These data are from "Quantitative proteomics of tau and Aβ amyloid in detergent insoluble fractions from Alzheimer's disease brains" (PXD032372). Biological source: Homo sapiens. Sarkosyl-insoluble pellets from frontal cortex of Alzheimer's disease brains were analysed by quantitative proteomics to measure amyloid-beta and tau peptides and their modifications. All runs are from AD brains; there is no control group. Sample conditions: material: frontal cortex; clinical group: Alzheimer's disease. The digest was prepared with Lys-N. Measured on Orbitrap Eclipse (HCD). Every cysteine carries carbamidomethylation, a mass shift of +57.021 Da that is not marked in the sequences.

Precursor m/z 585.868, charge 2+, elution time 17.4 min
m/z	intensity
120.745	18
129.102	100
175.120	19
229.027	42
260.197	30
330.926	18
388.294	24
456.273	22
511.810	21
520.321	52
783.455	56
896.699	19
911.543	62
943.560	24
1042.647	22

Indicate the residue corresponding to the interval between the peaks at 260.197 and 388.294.
For a gap of 128.097, the match is lysine (K), with residue mass 128.095.

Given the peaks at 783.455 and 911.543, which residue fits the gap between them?
A residue mass of 128.095, that of lysine (K), matches the observed gap of 128.088.

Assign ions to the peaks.
* 260.197 = y2
* 388.294 = y3
* 456.273 = b9++
* 511.810 = b10-NH3++
* 520.321 = b10++
* 783.455 = b8
* 911.543 = b9
* 943.560 = y9
* 1042.647 = y10

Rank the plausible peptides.
KVAVRGGDKKL
Reliability: 99%

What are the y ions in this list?
y2, y3, y9 and y10.

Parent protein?
Obg-like ATPase 1 (OLA1, Q9NTK5), residues 169 to 179.